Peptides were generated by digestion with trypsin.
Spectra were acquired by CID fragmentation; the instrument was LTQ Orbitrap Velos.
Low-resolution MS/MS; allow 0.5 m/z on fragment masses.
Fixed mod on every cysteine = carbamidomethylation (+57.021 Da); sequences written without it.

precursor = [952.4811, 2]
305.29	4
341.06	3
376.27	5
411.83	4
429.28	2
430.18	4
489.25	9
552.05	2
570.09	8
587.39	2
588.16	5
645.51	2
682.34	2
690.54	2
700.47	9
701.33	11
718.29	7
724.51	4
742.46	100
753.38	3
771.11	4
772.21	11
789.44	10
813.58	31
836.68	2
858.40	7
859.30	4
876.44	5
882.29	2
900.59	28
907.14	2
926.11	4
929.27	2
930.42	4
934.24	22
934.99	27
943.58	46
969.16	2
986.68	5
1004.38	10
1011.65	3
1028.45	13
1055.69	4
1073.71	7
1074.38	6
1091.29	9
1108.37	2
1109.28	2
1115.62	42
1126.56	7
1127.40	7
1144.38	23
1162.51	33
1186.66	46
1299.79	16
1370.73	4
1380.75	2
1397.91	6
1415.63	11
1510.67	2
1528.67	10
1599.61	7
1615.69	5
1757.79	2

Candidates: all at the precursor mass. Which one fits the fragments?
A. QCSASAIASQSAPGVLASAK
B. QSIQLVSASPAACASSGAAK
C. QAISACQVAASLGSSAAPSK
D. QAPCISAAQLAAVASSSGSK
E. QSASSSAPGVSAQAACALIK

Answer: A
Per candidate, the matched b and y ions number 24 for A, 5 for B, 3 for C, 5 for D and 1 for E.

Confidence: 0.99
Ion assignments:
- y3, 305.29
- b4-H2O, 429.28
- b4-NH3, 430.18
- y5, 489.25
- b6-H2O, 587.39
- y7, 645.51
- b7-H2O, 700.47
- b7-NH3, 701.33
- b7, 718.29
- y8-H2O, 724.51
- y8, 742.46
- b8-NH3, 772.21
- b8, 789.44
- y9, 813.58
- b9-H2O, 858.40
- b9, 876.44
- y10, 900.59
- p-H2O 2+, 943.58
- b10, 1004.38
- y11-NH3, 1011.65
- y11, 1028.45
- b11-NH3, 1074.38
- b11, 1091.29
- y12, 1115.62
- b12-H2O, 1144.38
- b12, 1162.51
- y13, 1186.66
- y14, 1299.79
- y15, 1370.73
- b15, 1415.63
- b16 or y17, 1528.67
- b17, 1599.61
- y18, 1615.69